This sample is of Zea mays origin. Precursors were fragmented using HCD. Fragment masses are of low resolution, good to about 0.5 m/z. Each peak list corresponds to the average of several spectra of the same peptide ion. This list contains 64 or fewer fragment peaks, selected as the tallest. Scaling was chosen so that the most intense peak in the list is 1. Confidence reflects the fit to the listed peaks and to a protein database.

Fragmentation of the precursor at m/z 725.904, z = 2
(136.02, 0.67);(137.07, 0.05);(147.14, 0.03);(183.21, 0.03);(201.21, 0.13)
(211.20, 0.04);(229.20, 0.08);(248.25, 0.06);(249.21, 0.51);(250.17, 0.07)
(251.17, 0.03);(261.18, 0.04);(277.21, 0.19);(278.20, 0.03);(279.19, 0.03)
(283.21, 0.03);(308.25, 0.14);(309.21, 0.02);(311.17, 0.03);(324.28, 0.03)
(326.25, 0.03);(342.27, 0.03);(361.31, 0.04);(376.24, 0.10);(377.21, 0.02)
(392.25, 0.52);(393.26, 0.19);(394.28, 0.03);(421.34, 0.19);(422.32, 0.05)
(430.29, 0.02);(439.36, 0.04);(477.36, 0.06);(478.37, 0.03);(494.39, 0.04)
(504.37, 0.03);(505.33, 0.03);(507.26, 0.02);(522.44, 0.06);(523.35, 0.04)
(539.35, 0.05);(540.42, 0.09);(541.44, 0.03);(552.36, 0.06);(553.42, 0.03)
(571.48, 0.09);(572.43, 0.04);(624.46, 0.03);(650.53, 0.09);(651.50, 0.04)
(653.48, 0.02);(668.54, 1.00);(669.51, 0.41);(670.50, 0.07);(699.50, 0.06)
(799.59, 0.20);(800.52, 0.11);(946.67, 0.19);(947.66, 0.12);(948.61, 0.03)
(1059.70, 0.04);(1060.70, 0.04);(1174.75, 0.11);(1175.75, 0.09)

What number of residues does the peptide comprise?
Residues: 12.

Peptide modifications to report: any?
The answer is no.

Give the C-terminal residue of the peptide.
That is lysine (K).

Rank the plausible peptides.
YLDIFMPPLITK
Confidence: 0.99

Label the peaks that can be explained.
668.54 is y6, 392.25 is b3, 249.21 is a2, 669.51 is y6 13C, 799.59 is y7, 277.21 is b2, 946.67 is y8, 393.26 is b3 13C, 947.66 is y8 13C, 1174.75 is y10, 800.52 is y7 13C, 571.48 is y5, 1175.75 is y10 13C, 650.53 is y6-H2O, 477.36 is a4, 248.25 is y2, 361.31 is y3, 1059.70 is y9, 1060.70 is y9 13C, 572.43 is y5 13C, 147.14 is y1, 505.33 is b4, 624.46 is a5

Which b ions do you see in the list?
b2, b3 and b4.

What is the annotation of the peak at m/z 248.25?
m/z 248.25 is labelled y2, which refers to the last 2 residues (TK), charge 1+.